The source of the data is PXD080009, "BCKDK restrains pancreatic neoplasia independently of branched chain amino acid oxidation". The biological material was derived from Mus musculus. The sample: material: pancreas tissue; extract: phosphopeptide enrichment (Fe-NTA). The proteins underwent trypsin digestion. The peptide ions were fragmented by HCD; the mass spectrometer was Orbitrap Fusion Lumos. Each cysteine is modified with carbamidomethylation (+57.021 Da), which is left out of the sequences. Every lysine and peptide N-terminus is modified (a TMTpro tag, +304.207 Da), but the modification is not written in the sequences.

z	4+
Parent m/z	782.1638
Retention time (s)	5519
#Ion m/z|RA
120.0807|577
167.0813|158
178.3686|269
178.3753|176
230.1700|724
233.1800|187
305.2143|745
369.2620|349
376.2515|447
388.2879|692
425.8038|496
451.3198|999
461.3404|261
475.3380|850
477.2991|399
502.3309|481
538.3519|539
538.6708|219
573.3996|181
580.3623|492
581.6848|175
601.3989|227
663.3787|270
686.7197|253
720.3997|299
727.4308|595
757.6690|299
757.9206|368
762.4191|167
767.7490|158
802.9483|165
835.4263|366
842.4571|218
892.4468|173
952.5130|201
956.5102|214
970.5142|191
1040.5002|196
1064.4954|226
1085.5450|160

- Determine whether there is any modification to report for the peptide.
  Yes, it has phosphorylation on S9.

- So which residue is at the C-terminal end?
  Lysine [K].

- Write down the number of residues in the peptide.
  Number of residues: 18.

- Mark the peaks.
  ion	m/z
y1	451.3198
y2	580.3623
y3	727.4308
y4	842.4571
y5	970.5142
y6	1085.5450
b1(2+)	369.2620
b2(2+)	425.8038
b3(2+)	475.3380
b5(2+)	573.3996
b17(3+)	892.4468
y5-H2O	952.5130
precursor-H3PO4(4+)	757.6690
F immonium	120.0807
cleaved tag	305.2143
precursor-H3PO4(4+)+i	757.9206

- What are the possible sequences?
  {"KLVPVERNS(+79.97)EAEDQDFEK": "99%"}

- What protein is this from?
  Elongin-A (Eloa, Q8CB77), residues 74 to 91.

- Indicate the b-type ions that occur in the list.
  b1, b2, b3, b5 and b17.